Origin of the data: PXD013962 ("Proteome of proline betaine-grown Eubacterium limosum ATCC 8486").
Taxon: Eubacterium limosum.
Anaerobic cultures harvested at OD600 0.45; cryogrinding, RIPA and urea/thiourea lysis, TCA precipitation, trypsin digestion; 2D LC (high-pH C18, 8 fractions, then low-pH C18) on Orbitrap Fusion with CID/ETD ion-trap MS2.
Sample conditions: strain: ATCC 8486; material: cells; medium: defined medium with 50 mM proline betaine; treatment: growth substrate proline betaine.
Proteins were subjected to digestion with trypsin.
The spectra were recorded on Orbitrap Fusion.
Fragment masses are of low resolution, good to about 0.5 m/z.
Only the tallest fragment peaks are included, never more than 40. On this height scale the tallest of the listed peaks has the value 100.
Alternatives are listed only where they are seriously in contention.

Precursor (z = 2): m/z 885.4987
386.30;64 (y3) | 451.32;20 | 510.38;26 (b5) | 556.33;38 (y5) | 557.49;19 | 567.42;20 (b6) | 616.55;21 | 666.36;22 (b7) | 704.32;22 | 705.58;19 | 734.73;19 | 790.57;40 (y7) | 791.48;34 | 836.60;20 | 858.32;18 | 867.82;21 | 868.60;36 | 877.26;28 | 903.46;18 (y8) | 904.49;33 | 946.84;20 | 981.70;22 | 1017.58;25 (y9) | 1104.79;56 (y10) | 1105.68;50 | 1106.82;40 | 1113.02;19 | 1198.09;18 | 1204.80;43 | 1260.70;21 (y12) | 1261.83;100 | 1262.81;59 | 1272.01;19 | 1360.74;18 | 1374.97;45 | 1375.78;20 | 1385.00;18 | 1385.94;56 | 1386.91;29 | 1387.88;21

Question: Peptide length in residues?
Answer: 17 amino acid residues.

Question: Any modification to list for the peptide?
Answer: The answer is no.

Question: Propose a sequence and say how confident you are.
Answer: VPTVLGVSNISFGLPNR - very strong

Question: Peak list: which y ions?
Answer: y3, y5, y7, y8, y9, y10 and y12.